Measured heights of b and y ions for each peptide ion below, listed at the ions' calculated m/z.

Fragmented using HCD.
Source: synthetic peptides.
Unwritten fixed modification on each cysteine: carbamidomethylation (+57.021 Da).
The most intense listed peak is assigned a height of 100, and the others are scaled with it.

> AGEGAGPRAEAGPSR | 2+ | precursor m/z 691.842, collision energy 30
129.066 [2.0] = b2
175.119 [22.3] = y1
258.108 [2.3] = b3
315.130 [6.9] = b4
416.225 [8.3] = y4
487.262 [54.1] = y5
499.262 [2.8] = y10²⁺
534.781 [3.3] = y11²⁺
563.292 [100.0] = y12²⁺
616.305 [3.1] = y6
687.342 [10.1] = y7
896.422 [47.1] = b10
967.459 [9.5] = b11
1024.481 [12.6] = b12
1208.565 [13.3] = b14

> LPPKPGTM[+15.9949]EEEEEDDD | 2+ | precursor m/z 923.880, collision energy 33
134.045 [19.2] = y1
211.144 [100.0] = b2
249.072 [56.0] = y2
364.099 [27.6] = y3
436.292 [18.9] = b4
493.141 [11.5] = y4
622.184 [17.7] = y5
677.813 [9.3] = b12²⁺
742.335 [15.1] = b13²⁺
799.848 [19.0] = b14²⁺
818.812 [15.8] = y14²⁺
838.449 [12.2] = b8
867.338 [89.4] = y15²⁺
1096.534 [14.6] = b10
1225.577 [15.5] = b11
1354.620 [15.0] = b12
1411.469 [36.6] = y12
1636.617 [34.1] = y14

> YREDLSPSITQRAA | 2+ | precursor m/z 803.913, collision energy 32
161.092 [7.3] = y2
320.172 [21.0] = b2
445.252 [6.4] = y4
449.214 [9.0] = b3
546.299 [11.3] = y5
564.241 [100.0] = b4
677.325 [15.0] = b5
722.381 [9.3] = y13²⁺
723.870 [61.0] = b12²⁺
759.389 [21.0] = b13²⁺
764.357 [27.5] = b6
843.468 [76.8] = y8
930.500 [53.1] = y9
948.442 [10.9] = b8
1043.584 [78.3] = y10
1061.526 [22.5] = b9
1158.611 [17.1] = y11
1162.574 [8.1] = b10
1287.654 [30.0] = y12
1290.632 [6.2] = b11

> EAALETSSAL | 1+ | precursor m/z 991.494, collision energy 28
201.087 [17.0] = b2
203.139 [16.8] = y2
272.124 [100.0] = b3
290.171 [22.0] = y3
377.203 [15.1] = y4
385.208 [68.9] = b4
478.251 [46.7] = y5
514.251 [74.6] = b5
607.293 [16.2] = y6
615.298 [43.9] = b6
702.330 [19.1] = b7
720.377 [16.2] = y7
789.362 [22.8] = b8
860.400 [18.9] = b9

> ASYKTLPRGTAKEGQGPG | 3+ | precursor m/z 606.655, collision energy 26
159.076 [5.8] = b2
173.092 [27.3] = y2
230.114 [21.8] = y3
322.140 [1.2] = b3
358.172 [1.3] = y4
415.194 [1.3] = y5
450.235 [3.8] = b4
459.264 [3.9] = b8²⁺
551.282 [3.0] = b5
573.817 [3.4] = b11²⁺
577.799 [13.8] = y12²⁺
634.341 [18.7] = y13²⁺
637.864 [2.9] = b12²⁺
664.366 [3.0] = b6
672.331 [1.4] = y7
684.865 [100.0] = y14²⁺
702.386 [3.8] = b13²⁺
730.896 [4.6] = b14²⁺
748.913 [45.1] = y15²⁺
794.926 [14.7] = b15²⁺
823.436 [16.9] = b16²⁺
830.444 [21.9] = y16²⁺
873.960 [3.9] = y17²⁺

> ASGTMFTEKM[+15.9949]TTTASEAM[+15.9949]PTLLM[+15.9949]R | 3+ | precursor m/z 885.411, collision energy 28
175.119 [7.4] = y1
317.146 [7.5] = b4
322.154 [4.2] = y2
373.715 [16.3] = y6²⁺
435.238 [9.3] = y3
447.233 [13.0] = y7²⁺
448.186 [7.2] = b5
548.323 [4.1] = y4
595.254 [3.9] = b6
649.370 [3.9] = y5
746.423 [100.0] = y6
781.347 [5.6] = b15²⁺
825.345 [5.5] = b8
845.869 [4.1] = b16²⁺
881.387 [7.7] = b17²⁺
893.458 [24.0] = y7
964.495 [25.9] = y8
1093.538 [8.4] = y9
1104.023 [4.6] = y19²⁺
1169.543 [5.0] = y20²⁺
1180.570 [15.6] = y10
1201.523 [4.2] = b11
1251.607 [6.8] = y11
1302.570 [9.0] = b12

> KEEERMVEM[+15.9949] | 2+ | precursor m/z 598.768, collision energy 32
166.053 [80.9] = y1
258.145 [11.3] = b2
295.096 [11.1] = y2
387.187 [4.6] = b3
394.164 [5.0] = y3
451.724 [18.6] = b7²⁺
516.245 [63.9] = b8²⁺
672.331 [8.1] = b5
681.306 [11.0] = y5
803.372 [15.8] = b6
810.348 [26.6] = y6
902.440 [43.1] = b7
939.391 [89.8] = y7
1031.483 [52.1] = b8
1068.434 [100.0] = y8

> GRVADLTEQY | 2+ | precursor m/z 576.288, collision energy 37
182.081 [38.1] = y1
214.130 [5.7] = b2
250.135 [0.8] = b5²⁺
306.677 [1.1] = b6²⁺
310.140 [6.9] = y2
313.198 [2.5] = b3
357.201 [3.8] = b7²⁺
384.235 [5.9] = b4
421.722 [0.8] = b8²⁺
499.262 [100.0] = b5
612.346 [41.5] = b6
713.394 [36.8] = b7
842.437 [49.8] = b8
970.495 [13.9] = b9

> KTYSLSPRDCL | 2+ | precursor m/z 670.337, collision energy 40
132.102 [8.9] = y1
230.150 [23.9] = b2
292.133 [13.3] = y2
407.159 [5.4] = y3
480.245 [3.6] = b4
563.261 [5.2] = y4
660.313 [57.8] = y5
747.345 [80.7] = y6
860.429 [46.5] = y7
947.461 [100.0] = y8
1110.525 [95.1] = y9
1211.573 [65.6] = y10

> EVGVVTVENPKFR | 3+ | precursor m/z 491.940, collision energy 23
175.119 [0.6] = y1
229.118 [6.1] = b2
274.171 [0.3] = y4²⁺
286.140 [1.9] = b3
322.187 [0.7] = y2
331.193 [0.8] = y5²⁺
385.208 [1.5] = b4
395.714 [2.9] = y6²⁺
445.248 [9.7] = y7²⁺
450.282 [0.1] = y3
484.277 [0.3] = b5
495.772 [50.5] = y8²⁺
545.306 [100.0] = y9²⁺
547.335 [3.0] = y4
585.324 [0.2] = b6
594.840 [2.9] = y10²⁺
623.351 [40.8] = y11²⁺
661.378 [2.0] = y5
672.885 [1.1] = y12²⁺
790.421 [3.6] = y6
889.489 [1.8] = y7
990.537 [1.4] = y8
1089.605 [0.3] = y9

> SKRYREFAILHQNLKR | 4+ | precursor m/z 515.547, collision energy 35
175.119 [100.0] = y1
303.214 [7.7] = y2
329.703 [3.5] = y5²⁺
398.233 [10.4] = y6²⁺
410.725 [2.3] = b6²⁺
416.298 [8.6] = y3
467.930 [3.5] = b11³⁺
508.963 [15.0] = y12³⁺
510.616 [11.3] = b12³⁺
519.778 [21.5] = b8²⁺
530.341 [27.9] = y4
548.630 [6.5] = b13³⁺
563.318 [4.5] = y13³⁺
576.320 [39.1] = b9²⁺
586.325 [7.8] = b14³⁺
615.352 [2.6] = y14³⁺
632.862 [58.9] = b10²⁺
658.399 [30.0] = y5
684.891 [13.5] = y11²⁺
701.391 [29.0] = b11²⁺
795.458 [7.1] = y6
822.442 [2.4] = b13²⁺

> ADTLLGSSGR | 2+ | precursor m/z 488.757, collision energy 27
175.119 [1.0] = y1
187.071 [6.0] = b2
232.140 [1.3] = y2
288.119 [26.2] = b3
288.659 [1.6] = y6²⁺
319.172 [3.5] = y3
345.201 [1.0] = y7²⁺
395.725 [1.2] = y8²⁺
401.203 [13.3] = b4
406.204 [8.9] = y4
453.238 [0.1] = y9²⁺
463.226 [100.0] = y5
514.287 [4.9] = b5
571.309 [0.5] = b6
576.310 [71.5] = y6
658.341 [0.2] = b7
689.394 [11.7] = y7
790.442 [5.8] = y8
905.469 [0.8] = y9

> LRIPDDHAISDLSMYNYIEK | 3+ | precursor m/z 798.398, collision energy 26
147.113 [14.1] = y1
276.155 [9.9] = y2
389.239 [8.0] = y3
424.225 [56.2] = b7²⁺
459.743 [100.0] = b8²⁺
516.285 [44.2] = b9²⁺
552.303 [3.1] = y4
559.801 [22.0] = b10²⁺
580.786 [2.4] = y9²⁺
595.356 [19.4] = b5
617.315 [79.7] = b11²⁺
666.346 [9.7] = y5
673.857 [37.3] = b12²⁺
710.383 [10.4] = b6
717.373 [27.1] = b13²⁺
773.877 [8.6] = y13²⁺
782.893 [11.5] = b14²⁺
829.409 [22.2] = y6
847.442 [8.1] = b7
864.425 [8.0] = b15²⁺
899.919 [8.8] = y15²⁺
918.479 [7.2] = b8
921.446 [13.9] = b16²⁺
960.450 [18.2] = y7
1002.978 [12.6] = b17²⁺
1047.482 [45.5] = y8
1059.520 [4.6] = b18²⁺
1124.041 [3.6] = b19²⁺
1160.566 [17.9] = y9
1275.593 [13.5] = y10
1362.625 [31.2] = y11
1475.709 [10.7] = y12